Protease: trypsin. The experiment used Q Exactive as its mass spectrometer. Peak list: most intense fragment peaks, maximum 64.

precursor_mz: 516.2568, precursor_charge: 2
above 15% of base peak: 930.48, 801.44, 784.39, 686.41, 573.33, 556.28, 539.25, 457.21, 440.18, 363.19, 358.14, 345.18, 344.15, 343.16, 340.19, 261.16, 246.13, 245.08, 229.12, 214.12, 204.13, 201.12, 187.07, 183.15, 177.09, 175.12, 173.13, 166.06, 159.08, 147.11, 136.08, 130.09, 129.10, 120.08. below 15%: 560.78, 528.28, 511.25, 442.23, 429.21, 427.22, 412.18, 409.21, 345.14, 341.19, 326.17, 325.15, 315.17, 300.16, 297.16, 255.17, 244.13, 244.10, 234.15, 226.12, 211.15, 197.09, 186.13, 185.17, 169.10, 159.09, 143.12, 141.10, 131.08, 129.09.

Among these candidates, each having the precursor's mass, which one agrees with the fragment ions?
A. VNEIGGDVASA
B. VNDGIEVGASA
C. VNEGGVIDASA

Which one? C, VNEGGVIDASA. The b and y ions that match come to 4 for A, 3 for B and 6 for C.

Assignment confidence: 99%
Labelled peaks: y2-H2O = 159.08; y2 = 177.09; a2 = 186.13; b2-NH3 = 197.09; b2 = 214.12; int. EGG = 244.10; int. IDA = 300.16; a3 = 315.17; b3-H2O = 325.15; b3 = 343.16; int. NEGG = 358.14; a5 = 429.21; b5-NH3 = 440.18; b5 = 457.21; a6 = 528.28; b6-NH3 = 539.25; b6 = 556.28; b8 = 784.39